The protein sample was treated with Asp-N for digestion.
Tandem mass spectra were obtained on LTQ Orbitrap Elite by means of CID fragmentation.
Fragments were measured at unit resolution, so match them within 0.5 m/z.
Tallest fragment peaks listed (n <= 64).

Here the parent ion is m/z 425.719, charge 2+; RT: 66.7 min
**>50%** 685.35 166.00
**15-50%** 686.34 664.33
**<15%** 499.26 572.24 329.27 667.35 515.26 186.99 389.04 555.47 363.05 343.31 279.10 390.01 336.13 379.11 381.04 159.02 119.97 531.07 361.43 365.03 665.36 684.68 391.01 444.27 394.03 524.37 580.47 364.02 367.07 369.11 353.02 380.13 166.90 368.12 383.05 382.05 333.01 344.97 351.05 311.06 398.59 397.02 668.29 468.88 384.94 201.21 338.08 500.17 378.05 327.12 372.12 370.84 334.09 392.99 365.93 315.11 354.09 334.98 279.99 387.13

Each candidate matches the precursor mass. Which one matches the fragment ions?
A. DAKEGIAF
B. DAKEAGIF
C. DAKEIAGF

Choice B, DAKEAGIF. Matched b and y ions: 9 for A, 13 for B and 10 for C.

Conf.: 0.99
Ions assigned: 119.97 = Imm-F, 159.02 = a2, 166.00 = y1, 186.99 = b2, 279.10 = y2, 336.13 = y3, 444.27 = b4, 515.26 = b5, 572.24 = b6, 664.33 = y6, 665.36 = y6 iso1, 667.35 = b7-H2O, 685.35 = b7, 686.34 = b7 iso1